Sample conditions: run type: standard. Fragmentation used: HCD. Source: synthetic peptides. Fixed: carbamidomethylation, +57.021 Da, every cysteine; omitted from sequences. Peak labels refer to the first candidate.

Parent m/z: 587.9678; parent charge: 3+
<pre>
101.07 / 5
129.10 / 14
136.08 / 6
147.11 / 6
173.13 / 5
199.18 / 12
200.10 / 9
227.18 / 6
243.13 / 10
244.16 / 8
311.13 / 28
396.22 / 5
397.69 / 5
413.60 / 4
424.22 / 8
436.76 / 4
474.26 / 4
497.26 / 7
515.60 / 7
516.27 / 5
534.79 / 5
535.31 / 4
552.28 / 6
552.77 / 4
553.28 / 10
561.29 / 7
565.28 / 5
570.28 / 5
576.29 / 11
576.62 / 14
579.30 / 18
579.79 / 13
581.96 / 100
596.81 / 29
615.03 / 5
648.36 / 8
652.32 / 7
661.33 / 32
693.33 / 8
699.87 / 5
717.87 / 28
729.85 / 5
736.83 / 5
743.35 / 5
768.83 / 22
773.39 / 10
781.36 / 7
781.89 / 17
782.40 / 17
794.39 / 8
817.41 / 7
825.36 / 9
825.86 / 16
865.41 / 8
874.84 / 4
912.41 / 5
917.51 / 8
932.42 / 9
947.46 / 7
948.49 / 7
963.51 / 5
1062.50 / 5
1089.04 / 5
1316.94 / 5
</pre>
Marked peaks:
101.07: a1+
200.10: b2+
243.13: int. LE
311.13: b3-NH3+
397.69: y6++
424.22: b4-NH3+
497.26: y8++
552.28: b5-H2O+
552.77: y9-NH3++
561.29: y9++
565.28: y4+
570.28: b5+
581.96: precursor-H2O+++
596.81: y10++
652.32: y11-H2O++
661.33: y11++
693.33: y5+
717.87: y12++
773.39: y13-NH3++
781.89: y13++
794.39: y6+
817.41: y14++
865.41: y7+
Suggested sequence: QAQLEAQKATQDFQR [near certain]
Formula: C74H120N24O26 | Calculated mass: 1760.8806 Da | Backbone bonds with an ion: 11 of 14 | Measured neutral mass: 1760.882 Da